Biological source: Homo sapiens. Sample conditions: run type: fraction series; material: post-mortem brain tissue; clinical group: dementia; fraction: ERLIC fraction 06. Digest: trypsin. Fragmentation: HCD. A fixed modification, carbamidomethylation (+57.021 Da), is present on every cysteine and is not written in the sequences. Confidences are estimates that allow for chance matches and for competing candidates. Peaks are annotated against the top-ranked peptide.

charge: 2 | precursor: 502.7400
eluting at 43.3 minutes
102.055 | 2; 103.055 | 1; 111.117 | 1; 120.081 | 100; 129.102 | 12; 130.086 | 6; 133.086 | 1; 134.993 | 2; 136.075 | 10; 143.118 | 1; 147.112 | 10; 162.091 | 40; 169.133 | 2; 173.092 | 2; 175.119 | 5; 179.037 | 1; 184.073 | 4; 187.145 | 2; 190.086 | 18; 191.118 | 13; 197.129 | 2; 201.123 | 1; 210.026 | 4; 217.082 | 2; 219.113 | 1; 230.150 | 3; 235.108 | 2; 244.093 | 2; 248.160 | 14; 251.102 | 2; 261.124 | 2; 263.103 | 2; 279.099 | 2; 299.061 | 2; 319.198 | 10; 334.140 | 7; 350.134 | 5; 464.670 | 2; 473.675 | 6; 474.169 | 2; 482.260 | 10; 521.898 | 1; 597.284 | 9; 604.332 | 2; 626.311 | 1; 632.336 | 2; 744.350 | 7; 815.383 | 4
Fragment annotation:
147.112 y1
248.160 y2
319.198 y3
482.260 y4
597.284 y5
744.350 y6
815.383 y7
190.086 b1
261.124 b2
129.102 y1-H2O
130.086 y1-NH3
230.150 y2-H2O
162.091 a1
173.092 internal AT
191.118 internal AF-CO
219.113 internal AF
235.108 internal YA
251.102 internal DY-CO
263.103 internal FD
279.099 internal DY
334.140 internal AFD
350.134 internal DYA
120.081 F immonium
136.075 Y immonium
Sequence: (+42.01)-FAFDYATK
ID confidence: 99%
Theoretical neutral mass: 1003.4651 Da
Mass error: +0.3 ppm
Share of listed intensity explained: 85%
Backbone bonds with an ion: 7 of 7
Source protein: Isocitrate dehydrogenase [NAD] subunit beta, mitochondrial (IDH3B, O43837)
Observed mass: 1003.465 Da